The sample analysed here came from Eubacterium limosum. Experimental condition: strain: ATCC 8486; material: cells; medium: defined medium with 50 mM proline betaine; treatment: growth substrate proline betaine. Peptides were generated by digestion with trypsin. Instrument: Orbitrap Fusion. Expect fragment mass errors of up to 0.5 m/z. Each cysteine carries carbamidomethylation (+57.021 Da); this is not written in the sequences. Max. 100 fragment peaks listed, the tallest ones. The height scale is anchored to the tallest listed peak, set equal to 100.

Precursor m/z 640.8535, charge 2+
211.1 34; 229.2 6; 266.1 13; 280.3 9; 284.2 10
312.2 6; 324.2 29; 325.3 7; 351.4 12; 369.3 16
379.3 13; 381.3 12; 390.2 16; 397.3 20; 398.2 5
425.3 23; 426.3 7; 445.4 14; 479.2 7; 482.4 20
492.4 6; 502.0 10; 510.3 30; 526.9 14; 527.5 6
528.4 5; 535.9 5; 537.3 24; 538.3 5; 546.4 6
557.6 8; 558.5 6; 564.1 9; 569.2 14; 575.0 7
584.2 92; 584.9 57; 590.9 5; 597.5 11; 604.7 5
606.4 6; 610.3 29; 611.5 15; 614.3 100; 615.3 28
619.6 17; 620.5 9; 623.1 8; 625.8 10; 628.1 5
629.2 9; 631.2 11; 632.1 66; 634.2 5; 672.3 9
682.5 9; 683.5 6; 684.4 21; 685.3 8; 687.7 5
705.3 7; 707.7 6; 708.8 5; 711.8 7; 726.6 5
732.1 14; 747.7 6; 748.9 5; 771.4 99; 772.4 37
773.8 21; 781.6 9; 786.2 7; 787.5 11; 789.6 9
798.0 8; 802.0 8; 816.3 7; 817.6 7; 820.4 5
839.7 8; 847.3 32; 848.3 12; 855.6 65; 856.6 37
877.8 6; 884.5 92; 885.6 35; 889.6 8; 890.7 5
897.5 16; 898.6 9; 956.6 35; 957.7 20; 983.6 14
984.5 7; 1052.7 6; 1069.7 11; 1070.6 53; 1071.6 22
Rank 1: LPSVISFFGGTR
Chance of being right: 99%
PTMs: none; Error: -0.0 ppm; Explained intensity: 38%; Bonds covered: 7 of 11; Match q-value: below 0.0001; Observed mass: 1279.692 Da
Assigned peaks:
390.2: y4
537.3: y5
684.4: y6
771.4: y7
884.5: y8
983.6: y9
1070.6: y10
535.9: y10 2+
211.1: b2
397.3: b4
510.3: b5
597.5: b6
1052.7: y10-H2O
379.3: b4-H2O
369.3: a4
482.4: a5
632.1: precursor-H2O 2+
398.2: b4 13C
538.3: y5 13C
685.3: y6 13C
772.4: y7 13C
885.6: y8 13C
984.5: y9 13C
1071.6: y10 13C